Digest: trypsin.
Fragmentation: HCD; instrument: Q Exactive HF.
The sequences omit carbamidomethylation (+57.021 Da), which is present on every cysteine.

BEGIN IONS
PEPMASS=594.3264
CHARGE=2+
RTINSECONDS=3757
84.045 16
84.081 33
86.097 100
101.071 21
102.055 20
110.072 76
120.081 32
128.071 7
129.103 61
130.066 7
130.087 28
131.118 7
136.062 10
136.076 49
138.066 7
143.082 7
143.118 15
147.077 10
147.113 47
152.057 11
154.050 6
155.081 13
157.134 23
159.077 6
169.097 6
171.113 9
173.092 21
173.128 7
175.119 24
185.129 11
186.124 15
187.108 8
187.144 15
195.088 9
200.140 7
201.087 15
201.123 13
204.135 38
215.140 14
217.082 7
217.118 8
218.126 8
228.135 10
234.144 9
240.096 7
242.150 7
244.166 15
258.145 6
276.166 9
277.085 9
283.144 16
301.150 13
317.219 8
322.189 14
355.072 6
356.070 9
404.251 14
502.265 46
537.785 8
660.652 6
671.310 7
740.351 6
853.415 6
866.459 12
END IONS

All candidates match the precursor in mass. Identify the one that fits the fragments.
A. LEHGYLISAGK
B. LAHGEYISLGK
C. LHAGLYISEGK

LAHGEYISLGK, listed as B. Matches among the b and y ions: 3 for A, 10 for B and 5 for C.

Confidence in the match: secure
Peak labels: {"84.045": "immonium E-H2O", "84.081": "immonium K-NH3", "86.097": "immonium L/I", "102.055": "immonium E", "110.072": "immonium H", "129.103": "y1-H2O", "130.087": "y1-NH3", "136.076": "immonium Y", "143.118": "internal LG-CO", "147.113": "y1", "157.134": "a2", "171.113": "internal LG", "173.128": "internal IS-CO", "185.129": "b2", "186.124": "y2-H2O", "187.108": "y2-NH3", "195.088": "internal HG", "201.123": "internal IS", "204.135": "y2", "258.145": "internal SLG", "317.219": "y3", "322.189": "b3", "404.251": "y4", "502.265": "y9++", "537.785": "y10++", "671.310": "b6", "853.415": "b8-H2O", "866.459": "y8"}